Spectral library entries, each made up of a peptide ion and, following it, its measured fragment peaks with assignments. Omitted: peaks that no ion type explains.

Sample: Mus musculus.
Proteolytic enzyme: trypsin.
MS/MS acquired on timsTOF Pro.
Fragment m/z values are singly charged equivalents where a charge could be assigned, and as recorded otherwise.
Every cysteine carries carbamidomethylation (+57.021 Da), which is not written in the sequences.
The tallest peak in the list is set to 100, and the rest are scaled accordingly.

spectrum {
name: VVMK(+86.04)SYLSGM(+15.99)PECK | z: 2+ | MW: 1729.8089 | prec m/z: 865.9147
m/z,Height,Ion
307.140,6,y2
533.239,100,y4
544.318,19,b4
596.275,5,internal-MK(+86.04)SY
613.338,4,b5-H2O
631.351,7,b5
680.277,10,y5
737.294,26,y6
794.413,11,b6
907.500,15,b7
937.420,7,y8
938.417,7,y8 iso1
1051.560,4,b9
1100.471,11,y9
1187.511,17,y10
1198.591,16,b10
1468.682,3,y12-CH4SO
1532.686,82,y12
1631.762,3,y13
}
Assignment confidence: probable

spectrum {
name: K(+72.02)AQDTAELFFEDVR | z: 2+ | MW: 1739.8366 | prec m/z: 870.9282
m/z,Height,Ion
400.221,4,b3
515.247,2,b4
518.259,2,y4
616.294,3,b5
665.327,8,y5
687.330,3,b6
812.393,10,y6
816.375,5,b7
925.476,7,y7
929.451,2,b8
1054.519,5,y8
1076.526,3,b9
1125.560,3,y9
1226.600,2,y10
1341.636,3,y11
1469.695,2,y12
1740.847,100,precursor
}
Assignment confidence: probable